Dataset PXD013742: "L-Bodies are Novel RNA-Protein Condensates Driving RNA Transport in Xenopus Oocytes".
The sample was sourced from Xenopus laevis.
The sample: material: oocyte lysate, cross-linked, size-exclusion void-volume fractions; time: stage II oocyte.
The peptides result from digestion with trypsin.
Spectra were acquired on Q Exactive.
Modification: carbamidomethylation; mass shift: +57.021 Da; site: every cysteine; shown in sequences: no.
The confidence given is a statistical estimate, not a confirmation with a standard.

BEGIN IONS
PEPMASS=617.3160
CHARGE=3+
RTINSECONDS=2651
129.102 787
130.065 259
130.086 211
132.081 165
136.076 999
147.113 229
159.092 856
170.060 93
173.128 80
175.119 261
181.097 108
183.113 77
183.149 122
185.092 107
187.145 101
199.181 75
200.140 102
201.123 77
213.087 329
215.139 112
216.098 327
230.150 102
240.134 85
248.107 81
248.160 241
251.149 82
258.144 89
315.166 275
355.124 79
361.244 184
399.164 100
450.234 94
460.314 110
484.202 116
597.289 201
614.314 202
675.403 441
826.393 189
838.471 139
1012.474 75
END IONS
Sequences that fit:
  KEENLPDWYSQVITK [near certain, 99%]
Modifications: none
Formula: C84H128N20O27
Calculated monoisotopic mass: 1848.9258 Da
Precursor mass error: +0.2 ppm
Share of listed intensity explained: 79%
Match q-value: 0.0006
Observed mass: 1848.926 Da
Peaks accounted for: y1-18 = 129.102, y1-17 = 130.086, imm. Y = 136.076, y1 = 147.113, imm. W = 159.092, b3-18^2+ = 185.092, internal IT-28 = 187.145, internal PD = 213.087, internal IT = 215.139, internal SQ = 216.098, a2 = 230.150, b2-18 = 240.134, y2 = 248.160, b2 = 258.144, internal SQV = 315.166, y3 = 361.244, internal PDW = 399.164, y4 = 460.314, b4-17 = 484.202, b5-17 = 597.289, b5 = 614.314, y6 = 675.403, b7 = 826.393, y7 = 838.471, b8 = 1012.474